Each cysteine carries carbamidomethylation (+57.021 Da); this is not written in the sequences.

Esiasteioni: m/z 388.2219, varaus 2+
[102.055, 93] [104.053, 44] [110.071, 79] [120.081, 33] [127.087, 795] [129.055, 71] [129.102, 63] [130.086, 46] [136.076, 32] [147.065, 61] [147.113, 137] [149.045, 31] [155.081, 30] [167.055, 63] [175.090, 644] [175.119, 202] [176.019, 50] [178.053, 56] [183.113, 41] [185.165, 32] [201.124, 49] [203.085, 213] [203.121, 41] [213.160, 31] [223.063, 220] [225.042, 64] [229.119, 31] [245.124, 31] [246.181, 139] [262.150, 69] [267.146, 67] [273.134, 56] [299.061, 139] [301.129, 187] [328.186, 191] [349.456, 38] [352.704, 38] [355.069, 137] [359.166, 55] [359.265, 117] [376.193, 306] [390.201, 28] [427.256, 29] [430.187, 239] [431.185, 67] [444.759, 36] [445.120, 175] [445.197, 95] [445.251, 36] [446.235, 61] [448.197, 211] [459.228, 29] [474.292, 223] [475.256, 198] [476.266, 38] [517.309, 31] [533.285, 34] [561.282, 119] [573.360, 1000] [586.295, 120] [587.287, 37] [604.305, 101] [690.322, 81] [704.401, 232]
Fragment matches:
| m/z | ion |
|---|---|
| 104.053 | M immonium |
| 129.102 | y1-H2O |
| 130.086 | y1-NH3 |
| 147.113 | y1 |
| 175.090 | a2 |
| 203.085 | b2 |
| 246.181 | y2 |
| 328.186 | internal VDI |
| 352.704 | y6^2 |
| 359.265 | y3 |
| 427.256 | internal VDIV |
| 459.228 | internal MVDI |
| 474.292 | y4 |
| 573.360 | y5 |
| 704.401 | y6 |
Peptide call: AMVDIVK [near certain, 99%]
PTMs: none; Monoisotopic mass: 774.4310 Da; Precursor error: -2.2 ppm; Matched intensity: 39%; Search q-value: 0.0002; Residues the ladder does not order: none
Likely interfering peptide: HYFIEVNSR [z=3] - y1 175.119, y2 262.150, b2 301.129, y3 376.193, b3 448.197, b4 561.282, y5 604.305, b5 690.322

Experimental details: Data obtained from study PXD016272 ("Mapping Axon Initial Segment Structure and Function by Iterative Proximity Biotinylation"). Organism(s): Rattus norvegicus. Sample conditions: strain: Sprague-Dawley; material: primary hippocampal neurons; extract: streptavidin pull-down of biotinylated proteins. The proteins had been digested by trypsin. Acquired with HCD fragmentation.